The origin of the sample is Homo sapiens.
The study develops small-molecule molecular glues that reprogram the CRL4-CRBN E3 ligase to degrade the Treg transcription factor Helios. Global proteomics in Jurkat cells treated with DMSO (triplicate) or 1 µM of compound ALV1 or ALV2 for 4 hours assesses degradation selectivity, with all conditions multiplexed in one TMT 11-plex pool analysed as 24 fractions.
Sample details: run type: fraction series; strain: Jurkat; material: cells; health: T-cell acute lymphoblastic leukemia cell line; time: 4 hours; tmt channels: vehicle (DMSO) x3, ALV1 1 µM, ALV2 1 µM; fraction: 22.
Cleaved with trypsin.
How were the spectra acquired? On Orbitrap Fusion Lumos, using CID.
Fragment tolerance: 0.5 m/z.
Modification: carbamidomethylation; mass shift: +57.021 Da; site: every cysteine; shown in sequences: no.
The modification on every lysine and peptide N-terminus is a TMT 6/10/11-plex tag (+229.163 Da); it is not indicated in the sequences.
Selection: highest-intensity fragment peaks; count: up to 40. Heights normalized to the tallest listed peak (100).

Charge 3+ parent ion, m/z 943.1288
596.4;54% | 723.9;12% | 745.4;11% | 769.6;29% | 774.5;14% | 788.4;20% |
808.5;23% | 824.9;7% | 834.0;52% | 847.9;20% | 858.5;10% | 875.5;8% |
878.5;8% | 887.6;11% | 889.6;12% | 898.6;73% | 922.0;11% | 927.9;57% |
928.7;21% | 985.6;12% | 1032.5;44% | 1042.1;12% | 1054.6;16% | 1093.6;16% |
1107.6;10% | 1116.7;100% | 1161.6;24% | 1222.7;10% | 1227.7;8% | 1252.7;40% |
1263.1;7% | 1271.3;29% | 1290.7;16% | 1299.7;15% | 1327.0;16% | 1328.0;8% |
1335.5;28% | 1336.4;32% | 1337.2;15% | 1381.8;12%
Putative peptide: GPPDFSSDEEREPTPVLGS(+27.99)GAAAAGR
Chance of being right: 80%
Close rivals: none
Assigned peaks: 745.4 -> y_9, 858.5 -> y_10, 1054.6 -> y_12, 1252.7 -> y_14, 1381.8 -> y_15, 769.6 -> y_16^2+, 834.0 -> y_17^2+, 898.6 -> y_18^2+, 1116.7 -> y_22^2+, 1222.7 -> y_24^2+, 1271.3 -> y_25^2+, 847.9 -> y_25^3+, 596.4 -> b_4, 1032.5 -> b_8, 1161.6 -> b_9, 1290.7 -> b_10, 723.9 -> b_11^2+, 788.4 -> b_12^2+, 887.6 -> b_14^2+, 985.6 -> b_16^2+, 1042.1 -> b_17^2+, 1227.7 -> b_22^2+, 1263.1 -> b_23^2+, 824.9 -> y_17-H2O^2+, 1107.6 -> y_22-H2O^2+, 878.5 -> b_14-H2O^2+, 889.6 -> a_7 or y_18-H2O^2+